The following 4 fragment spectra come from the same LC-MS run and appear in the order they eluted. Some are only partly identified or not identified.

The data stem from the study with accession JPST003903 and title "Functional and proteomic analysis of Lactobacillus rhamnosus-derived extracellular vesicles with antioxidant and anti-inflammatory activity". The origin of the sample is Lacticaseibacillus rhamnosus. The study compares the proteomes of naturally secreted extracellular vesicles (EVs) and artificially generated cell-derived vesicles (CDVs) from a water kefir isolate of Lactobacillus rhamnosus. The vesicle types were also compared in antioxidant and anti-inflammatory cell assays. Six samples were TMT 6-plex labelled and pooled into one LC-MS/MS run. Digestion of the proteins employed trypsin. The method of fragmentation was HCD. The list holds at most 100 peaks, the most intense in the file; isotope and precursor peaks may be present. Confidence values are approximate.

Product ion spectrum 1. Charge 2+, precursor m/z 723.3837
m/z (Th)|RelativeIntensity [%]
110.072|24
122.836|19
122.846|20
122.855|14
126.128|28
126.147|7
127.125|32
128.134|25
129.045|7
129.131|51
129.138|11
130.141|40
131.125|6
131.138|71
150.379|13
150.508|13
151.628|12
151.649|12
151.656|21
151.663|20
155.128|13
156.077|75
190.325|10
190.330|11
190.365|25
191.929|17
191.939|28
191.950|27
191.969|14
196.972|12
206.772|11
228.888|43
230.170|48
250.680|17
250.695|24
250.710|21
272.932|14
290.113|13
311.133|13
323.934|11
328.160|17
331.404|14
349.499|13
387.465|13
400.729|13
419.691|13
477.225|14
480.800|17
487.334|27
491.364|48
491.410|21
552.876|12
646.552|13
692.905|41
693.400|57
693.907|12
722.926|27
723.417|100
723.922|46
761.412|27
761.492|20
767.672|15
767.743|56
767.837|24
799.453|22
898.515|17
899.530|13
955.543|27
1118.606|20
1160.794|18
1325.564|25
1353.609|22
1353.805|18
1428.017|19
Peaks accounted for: {"156.077": "y1 +H", "328.160": "y3 +TA", "799.453": "b7", "898.515": "b8 +V", "955.543": "b9 +G", "1118.606": "b10 +Y", "110.072": "imm H", "230.170": "whole tag", "126.128": "tag reporter", "127.125": "tag reporter", "128.134": "tag reporter", "129.131": "tag reporter", "129.138": "tag reporter", "130.141": "tag reporter", "131.138": "tag reporter"}
Interpretation: (tmt)-IAEAAGGVGYTAH
Probability correct: 45%

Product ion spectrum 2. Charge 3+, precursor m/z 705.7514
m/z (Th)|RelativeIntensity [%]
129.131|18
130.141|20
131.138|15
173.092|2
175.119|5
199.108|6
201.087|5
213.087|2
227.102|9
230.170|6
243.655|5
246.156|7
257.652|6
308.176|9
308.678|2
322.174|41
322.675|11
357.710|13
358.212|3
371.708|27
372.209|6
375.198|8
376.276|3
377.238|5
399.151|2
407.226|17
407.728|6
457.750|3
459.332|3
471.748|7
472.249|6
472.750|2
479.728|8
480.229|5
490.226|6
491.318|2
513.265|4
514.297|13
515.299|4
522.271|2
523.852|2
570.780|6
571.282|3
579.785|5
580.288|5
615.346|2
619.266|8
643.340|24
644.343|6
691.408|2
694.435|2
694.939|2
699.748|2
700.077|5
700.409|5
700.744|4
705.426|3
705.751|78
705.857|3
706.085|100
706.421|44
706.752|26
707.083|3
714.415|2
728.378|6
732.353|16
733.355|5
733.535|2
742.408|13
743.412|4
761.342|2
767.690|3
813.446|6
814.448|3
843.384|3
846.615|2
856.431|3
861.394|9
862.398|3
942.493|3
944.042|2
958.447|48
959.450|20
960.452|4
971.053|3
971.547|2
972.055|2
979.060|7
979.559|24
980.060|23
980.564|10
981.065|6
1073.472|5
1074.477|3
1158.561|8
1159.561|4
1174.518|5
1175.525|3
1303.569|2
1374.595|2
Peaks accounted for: {"376.276": "y1 +K(tmt)", "733.535": "y2 +K(tmt)", "846.615": "y3 +L", "459.332": "y4²⁺ +A", "523.852": "y5²⁺ +E", "699.748": "precursor-H2O³⁺", "700.077": "precursor-NH3³⁺", "705.751": "precursor³⁺", "230.170": "whole tag", "129.131": "tag reporter", "130.141": "tag reporter", "131.138": "tag reporter", "700.409": "precursor-NH3³⁺+i", "700.744": "precursor-NH3³⁺+2i", "706.085": "precursor³⁺+i", "706.421": "precursor³⁺+2i", "706.752": "precursor³⁺+3i"}
Interpretation: (tmt)-TPQQAAQ(deam)NEALK(tmt)K(tmt)
Probability correct: 20%
Other contenders: (tmt)-TPQQ(deam)AAQNEALK(tmt)K(tmt), probability 15%; (tmt)-TPQ(deam)QAAQNEALK(tmt)K(tmt), probability 15%

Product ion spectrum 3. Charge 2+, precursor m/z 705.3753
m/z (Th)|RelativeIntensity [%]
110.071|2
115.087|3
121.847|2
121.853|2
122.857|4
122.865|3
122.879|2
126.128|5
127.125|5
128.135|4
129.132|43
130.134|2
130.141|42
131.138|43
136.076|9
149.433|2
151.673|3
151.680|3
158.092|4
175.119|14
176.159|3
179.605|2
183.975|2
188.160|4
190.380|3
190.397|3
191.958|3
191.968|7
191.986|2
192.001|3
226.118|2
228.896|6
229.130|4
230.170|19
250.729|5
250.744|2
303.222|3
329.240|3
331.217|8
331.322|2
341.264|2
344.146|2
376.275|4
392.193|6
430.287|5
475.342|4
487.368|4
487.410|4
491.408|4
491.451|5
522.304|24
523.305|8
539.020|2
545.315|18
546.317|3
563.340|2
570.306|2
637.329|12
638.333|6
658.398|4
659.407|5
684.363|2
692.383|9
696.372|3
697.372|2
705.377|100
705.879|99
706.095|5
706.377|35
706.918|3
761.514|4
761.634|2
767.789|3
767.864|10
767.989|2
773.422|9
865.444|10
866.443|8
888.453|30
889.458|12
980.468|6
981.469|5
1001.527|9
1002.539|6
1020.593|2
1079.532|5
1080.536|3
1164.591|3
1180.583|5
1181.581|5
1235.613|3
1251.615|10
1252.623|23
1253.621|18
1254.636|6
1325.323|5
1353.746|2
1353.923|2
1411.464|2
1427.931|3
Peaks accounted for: {"175.119": "y1 +R", "522.304": "y4 +IYA", "637.329": "y5 +D", "865.444": "y7 +LD", "980.468": "y8 +D", "1079.532": "y9 +V", "331.217": "b1 +(tmt)-T", "430.287": "b2 +V", "545.315": "b3 +D", "658.398": "b4 +L", "773.422": "b5 +D", "888.453": "b6 +D", "1001.527": "b7 +I", "1164.591": "b8 +Y", "158.092": "y1-NH3", "229.130": "y2-NH3", "392.193": "y3-NH3", "303.222": "a1", "696.372": "precursor-H2O²⁺", "705.377": "precursor²⁺", "344.146": "internal DLD", "136.076": "imm Y", "230.170": "whole tag", "126.128": "tag reporter", "127.125": "tag reporter", "128.135": "tag reporter", "129.132": "tag reporter", "130.134": "tag reporter", "130.141": "tag reporter", "131.138": "tag reporter", "523.305": "y4+i", "546.317": "b3+i", "638.333": "y5+i", "705.879": "precursor²⁺+i", "706.377": "precursor²⁺+2i", "866.443": "y7+i", "889.458": "b6+i", "981.469": "y8+i", "1002.539": "b7+i", "1080.536": "y9+i"}
Interpretation: (tmt)-TVDLDDIYAR
Probability correct: 99%
Monoisotopic mass: 1408.7401 Da; Precursor error: -2.9 ppm

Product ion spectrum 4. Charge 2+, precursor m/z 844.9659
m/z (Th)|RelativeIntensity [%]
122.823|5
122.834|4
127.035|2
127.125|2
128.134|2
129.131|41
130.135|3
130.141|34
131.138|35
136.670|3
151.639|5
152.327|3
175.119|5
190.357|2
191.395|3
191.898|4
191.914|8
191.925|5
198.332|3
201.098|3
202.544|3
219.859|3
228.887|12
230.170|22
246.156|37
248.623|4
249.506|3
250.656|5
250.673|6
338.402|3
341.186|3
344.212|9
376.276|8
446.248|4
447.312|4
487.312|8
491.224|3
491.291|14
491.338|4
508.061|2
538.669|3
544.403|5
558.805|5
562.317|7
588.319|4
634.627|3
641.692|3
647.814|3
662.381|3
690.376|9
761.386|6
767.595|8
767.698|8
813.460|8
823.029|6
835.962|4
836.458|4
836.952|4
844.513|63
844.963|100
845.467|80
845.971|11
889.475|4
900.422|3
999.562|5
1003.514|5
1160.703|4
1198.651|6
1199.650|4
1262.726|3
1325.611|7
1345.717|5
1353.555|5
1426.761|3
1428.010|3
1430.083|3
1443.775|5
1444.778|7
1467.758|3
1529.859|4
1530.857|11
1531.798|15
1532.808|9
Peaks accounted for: {"175.119": "y1 +R", "246.156": "y2 +A", "999.562": "y10", "1198.651": "y12 +AQ", "1345.717": "y13 +F", "344.212": "b1 +(tmt)-N", "562.317": "b3 +FA", "690.376": "b4 +Q", "889.475": "b7 +AGA", "1003.514": "b8 +N", "1443.775": "b12", "1426.761": "b12-NH3", "662.381": "a4", "835.962": "precursor-H2O²⁺", "844.963": "precursor²⁺", "230.170": "whole tag", "127.125": "tag reporter", "128.134": "tag reporter", "129.131": "tag reporter", "130.135": "tag reporter", "130.141": "tag reporter", "131.138": "tag reporter", "836.458": "precursor-H2O²⁺+i", "845.467": "precursor²⁺+i", "845.971": "precursor²⁺+2i", "1199.650": "y12+i", "1444.778": "b12+i"}
Interpretation: (tmt)-NFAQAGANLVLN(deam)AR
Probability correct: 99%
Monoisotopic mass: 1687.9209 Da; Precursor error: -2.1 ppm